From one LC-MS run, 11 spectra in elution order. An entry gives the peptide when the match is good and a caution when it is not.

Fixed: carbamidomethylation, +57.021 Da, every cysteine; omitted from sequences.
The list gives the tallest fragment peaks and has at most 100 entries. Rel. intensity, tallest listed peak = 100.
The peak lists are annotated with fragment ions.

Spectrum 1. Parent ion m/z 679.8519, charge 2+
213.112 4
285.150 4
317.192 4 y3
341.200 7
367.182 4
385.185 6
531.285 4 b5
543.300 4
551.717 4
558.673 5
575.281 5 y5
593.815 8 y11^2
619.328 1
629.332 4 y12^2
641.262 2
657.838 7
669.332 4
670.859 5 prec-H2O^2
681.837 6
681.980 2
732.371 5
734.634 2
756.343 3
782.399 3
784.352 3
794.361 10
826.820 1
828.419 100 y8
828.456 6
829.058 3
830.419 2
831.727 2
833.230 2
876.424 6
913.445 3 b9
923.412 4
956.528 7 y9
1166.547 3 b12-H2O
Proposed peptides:
  TATEKPGVEEAAR [almost certain]
Modified residues: none | Molecular formula: C56H95N17O22 | Precursor neutral mass: 1357.689 Da

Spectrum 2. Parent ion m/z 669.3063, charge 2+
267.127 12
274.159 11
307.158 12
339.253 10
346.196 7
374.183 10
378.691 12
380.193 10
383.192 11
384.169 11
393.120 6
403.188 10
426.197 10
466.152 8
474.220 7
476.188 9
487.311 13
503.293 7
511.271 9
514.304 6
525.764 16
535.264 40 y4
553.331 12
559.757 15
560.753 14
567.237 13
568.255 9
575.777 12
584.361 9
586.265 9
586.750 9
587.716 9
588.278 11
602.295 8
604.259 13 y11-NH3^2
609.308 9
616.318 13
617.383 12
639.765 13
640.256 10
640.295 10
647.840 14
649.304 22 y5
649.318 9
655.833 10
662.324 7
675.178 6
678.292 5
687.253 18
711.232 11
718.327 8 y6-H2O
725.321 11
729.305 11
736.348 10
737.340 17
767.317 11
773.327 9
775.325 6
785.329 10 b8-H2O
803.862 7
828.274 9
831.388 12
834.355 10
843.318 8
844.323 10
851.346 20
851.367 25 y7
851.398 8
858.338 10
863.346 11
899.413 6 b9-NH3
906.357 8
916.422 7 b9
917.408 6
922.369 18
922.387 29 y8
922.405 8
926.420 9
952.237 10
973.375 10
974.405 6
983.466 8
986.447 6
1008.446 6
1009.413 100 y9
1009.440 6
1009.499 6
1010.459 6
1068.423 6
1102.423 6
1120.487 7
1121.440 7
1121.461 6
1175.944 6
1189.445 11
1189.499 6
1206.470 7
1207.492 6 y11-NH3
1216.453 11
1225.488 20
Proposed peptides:
  LSQSADSNLCDK [almost certain]
Modified residues: only the fixed ones | Molecular formula: C52H88N16O23S | Precursor neutral mass: 1336.598 Da

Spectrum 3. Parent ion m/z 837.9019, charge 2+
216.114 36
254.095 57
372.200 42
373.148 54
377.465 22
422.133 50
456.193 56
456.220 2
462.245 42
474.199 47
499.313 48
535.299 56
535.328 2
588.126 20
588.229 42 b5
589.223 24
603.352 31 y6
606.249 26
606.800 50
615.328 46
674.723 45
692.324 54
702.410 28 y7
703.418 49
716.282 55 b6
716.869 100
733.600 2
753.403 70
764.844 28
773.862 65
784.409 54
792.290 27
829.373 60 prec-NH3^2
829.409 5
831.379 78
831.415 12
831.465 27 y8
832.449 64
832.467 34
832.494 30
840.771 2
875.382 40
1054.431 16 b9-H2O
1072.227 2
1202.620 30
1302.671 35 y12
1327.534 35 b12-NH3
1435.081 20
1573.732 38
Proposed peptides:
  NEETNQQEVANSLAK [highly likely]
Modified residues: none | Molecular formula: C67H111N21O29 | Precursor neutral mass: 1673.789 Da

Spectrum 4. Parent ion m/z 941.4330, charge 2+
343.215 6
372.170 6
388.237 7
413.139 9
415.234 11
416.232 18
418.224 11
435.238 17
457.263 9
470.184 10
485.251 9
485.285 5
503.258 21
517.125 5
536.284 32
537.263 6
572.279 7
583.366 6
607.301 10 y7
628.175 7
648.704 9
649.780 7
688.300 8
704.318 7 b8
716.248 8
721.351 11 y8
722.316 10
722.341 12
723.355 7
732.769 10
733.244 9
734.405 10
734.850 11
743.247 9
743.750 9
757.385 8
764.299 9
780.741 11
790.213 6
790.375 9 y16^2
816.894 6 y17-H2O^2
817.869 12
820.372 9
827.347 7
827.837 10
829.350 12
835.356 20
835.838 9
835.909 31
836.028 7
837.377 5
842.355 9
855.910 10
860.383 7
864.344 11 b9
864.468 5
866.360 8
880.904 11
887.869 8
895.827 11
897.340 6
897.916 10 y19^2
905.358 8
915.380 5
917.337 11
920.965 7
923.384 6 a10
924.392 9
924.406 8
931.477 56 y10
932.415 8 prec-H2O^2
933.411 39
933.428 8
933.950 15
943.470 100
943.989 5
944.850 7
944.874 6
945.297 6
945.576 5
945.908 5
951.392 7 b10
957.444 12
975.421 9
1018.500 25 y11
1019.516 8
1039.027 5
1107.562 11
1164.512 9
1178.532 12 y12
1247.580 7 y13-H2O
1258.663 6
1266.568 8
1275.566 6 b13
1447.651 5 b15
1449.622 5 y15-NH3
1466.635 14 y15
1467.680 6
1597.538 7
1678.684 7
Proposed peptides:
  SSGAISNSCSPLNATSGSGK [highly likely]
Modified residues: only the fixed ones | Molecular formula: C73H124N24O32S | Precursor neutral mass: 1880.851 Da

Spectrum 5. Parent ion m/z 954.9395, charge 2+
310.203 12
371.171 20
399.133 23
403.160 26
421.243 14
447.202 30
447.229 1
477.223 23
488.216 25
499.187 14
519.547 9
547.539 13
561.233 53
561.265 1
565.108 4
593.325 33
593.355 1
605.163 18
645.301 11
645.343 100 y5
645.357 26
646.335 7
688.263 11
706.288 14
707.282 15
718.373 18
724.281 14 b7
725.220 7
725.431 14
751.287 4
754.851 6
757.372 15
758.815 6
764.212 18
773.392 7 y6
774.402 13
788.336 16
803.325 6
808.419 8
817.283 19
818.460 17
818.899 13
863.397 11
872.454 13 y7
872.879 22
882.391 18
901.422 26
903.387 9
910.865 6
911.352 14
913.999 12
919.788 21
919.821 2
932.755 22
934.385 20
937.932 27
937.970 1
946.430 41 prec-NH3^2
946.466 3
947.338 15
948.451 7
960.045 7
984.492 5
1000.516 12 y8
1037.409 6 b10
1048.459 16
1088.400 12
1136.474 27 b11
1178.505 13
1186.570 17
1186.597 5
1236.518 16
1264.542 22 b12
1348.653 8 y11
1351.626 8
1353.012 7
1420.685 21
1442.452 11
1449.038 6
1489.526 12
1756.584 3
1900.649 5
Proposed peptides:
  SEGDTAYGQQVQPNTWK [highly likely]
Modified residues: none | Molecular formula: C82H121N23O30 | Precursor neutral mass: 1907.864 Da

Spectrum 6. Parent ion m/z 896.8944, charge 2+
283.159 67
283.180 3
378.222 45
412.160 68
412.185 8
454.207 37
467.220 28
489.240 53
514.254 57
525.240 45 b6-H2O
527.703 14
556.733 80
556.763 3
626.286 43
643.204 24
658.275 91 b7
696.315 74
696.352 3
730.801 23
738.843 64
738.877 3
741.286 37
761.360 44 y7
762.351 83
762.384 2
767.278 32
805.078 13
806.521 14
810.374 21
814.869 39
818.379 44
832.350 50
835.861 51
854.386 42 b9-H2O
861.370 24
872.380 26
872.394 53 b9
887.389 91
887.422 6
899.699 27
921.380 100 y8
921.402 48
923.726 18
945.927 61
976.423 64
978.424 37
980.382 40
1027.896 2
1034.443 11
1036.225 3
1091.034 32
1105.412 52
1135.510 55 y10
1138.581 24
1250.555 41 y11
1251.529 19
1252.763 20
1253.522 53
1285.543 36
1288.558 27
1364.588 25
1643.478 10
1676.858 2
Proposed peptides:
  DAGADLDTICTDNAQGR [highly likely]
Modified residues: only the fixed ones | Molecular formula: C69H113N23O31S | Precursor neutral mass: 1791.774 Da

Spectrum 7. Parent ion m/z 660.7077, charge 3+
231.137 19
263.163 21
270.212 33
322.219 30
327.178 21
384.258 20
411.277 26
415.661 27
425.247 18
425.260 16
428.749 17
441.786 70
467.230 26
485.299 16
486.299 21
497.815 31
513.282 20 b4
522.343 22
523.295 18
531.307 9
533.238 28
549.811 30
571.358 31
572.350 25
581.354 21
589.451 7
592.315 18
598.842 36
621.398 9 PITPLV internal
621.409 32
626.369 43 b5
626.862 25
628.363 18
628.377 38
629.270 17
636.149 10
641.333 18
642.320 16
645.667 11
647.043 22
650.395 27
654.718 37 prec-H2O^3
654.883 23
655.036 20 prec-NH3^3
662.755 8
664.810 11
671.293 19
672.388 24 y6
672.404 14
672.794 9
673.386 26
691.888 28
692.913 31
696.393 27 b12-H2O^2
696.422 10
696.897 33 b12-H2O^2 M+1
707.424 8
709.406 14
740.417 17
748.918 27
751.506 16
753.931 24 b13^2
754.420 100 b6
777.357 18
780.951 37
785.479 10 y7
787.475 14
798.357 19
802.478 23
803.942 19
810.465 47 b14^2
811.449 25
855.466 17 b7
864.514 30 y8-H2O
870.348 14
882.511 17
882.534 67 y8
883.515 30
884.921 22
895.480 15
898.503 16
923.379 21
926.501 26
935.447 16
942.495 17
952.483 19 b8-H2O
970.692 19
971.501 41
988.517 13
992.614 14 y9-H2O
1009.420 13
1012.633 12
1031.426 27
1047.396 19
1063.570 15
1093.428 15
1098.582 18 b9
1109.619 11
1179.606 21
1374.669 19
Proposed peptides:
  LRNELQTDKPITPLVDK [almost certain]
Modified residues: none | Molecular formula: C87H150N24O28 | Precursor neutral mass: 1979.101 Da

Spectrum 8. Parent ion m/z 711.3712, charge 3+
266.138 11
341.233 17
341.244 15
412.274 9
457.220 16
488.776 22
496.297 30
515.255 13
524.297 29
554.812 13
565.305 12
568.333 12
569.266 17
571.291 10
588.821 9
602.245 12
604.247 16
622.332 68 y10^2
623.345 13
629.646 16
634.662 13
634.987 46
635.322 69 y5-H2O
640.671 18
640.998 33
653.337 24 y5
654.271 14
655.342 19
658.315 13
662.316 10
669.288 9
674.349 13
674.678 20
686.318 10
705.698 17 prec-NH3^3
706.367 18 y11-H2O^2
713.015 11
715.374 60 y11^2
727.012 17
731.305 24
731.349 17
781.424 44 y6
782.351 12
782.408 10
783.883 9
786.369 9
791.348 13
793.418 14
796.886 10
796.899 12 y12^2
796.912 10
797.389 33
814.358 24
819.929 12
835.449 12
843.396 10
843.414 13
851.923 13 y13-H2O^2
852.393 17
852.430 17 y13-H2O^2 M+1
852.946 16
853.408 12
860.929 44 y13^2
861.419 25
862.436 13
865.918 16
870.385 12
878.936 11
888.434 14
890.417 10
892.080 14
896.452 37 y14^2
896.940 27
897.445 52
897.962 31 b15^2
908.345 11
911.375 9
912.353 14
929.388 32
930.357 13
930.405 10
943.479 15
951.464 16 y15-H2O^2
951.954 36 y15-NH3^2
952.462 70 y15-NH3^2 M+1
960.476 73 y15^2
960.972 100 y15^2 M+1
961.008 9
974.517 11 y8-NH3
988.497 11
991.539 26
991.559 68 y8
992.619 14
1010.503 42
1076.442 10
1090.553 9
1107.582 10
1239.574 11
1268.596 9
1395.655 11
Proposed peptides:
  LVQAQYWHDPIKESVYR [almost certain]
Modified residues: none | Molecular formula: C99H146N26O27 | Precursor neutral mass: 2131.092 Da

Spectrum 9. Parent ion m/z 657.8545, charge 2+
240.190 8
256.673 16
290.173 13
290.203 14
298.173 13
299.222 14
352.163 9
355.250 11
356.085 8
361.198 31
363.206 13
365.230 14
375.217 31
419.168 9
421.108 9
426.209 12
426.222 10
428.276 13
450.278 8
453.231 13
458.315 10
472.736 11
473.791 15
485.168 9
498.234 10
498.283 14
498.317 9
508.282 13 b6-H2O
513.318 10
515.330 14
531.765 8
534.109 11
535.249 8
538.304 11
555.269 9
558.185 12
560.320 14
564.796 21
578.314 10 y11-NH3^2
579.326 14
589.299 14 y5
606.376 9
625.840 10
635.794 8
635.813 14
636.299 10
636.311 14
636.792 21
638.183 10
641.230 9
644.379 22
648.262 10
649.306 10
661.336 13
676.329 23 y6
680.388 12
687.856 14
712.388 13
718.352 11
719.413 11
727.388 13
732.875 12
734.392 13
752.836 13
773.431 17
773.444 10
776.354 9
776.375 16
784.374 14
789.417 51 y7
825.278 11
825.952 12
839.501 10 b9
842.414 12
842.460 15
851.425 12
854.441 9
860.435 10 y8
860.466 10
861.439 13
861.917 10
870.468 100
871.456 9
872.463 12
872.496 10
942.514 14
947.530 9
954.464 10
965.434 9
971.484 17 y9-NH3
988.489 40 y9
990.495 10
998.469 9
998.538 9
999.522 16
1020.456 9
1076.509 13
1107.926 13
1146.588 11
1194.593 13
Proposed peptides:
  AAAIQAISLDADR [highly likely]
Modified residues: none | Molecular formula: C55H95N17O20 | Precursor neutral mass: 1313.694 Da

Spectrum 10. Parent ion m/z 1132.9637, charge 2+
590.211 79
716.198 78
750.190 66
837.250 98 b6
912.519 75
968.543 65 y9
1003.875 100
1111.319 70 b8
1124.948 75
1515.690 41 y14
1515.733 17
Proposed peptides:
  CCQWDSCNGEGPPTDQLLK [about even]
Precursor neutral mass: 2263.913 Da

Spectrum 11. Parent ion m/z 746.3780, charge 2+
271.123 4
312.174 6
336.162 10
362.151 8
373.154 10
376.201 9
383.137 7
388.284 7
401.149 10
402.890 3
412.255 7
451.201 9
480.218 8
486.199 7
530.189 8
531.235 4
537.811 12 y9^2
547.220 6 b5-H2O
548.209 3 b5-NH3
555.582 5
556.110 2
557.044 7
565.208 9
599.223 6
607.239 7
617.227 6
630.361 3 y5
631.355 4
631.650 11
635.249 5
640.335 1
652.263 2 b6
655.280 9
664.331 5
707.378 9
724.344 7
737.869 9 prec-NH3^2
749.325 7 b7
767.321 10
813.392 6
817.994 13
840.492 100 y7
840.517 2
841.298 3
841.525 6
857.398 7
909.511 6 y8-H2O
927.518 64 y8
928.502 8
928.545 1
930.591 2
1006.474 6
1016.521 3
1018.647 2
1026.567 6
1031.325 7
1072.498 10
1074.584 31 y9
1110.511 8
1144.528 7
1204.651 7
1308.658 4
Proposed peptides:
  SNSEFSPLQDVLR [highly likely]
Modified residues: none | Molecular formula: C64H102N18O23 | Precursor neutral mass: 1490.741 Da

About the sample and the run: Derived from Mus musculus. The study asks which proteins interact with or lie close to the radial spoke 3 protein CFAP91 in mouse testis and sperm. Testis lysates from wild-type mice and from Cfap91 knockout mice rescued with a CFAP91-BioID2-3xFLAG transgene were immunoprecipitated with anti-FLAG. Sperm from the same genotypes were biotin-labelled and streptavidin pull-downs were analysed by LC-MS/MS. Sample conditions: method: nanoLC-MS/MS, timsTOF Pro. Protein cleavage by trypsin.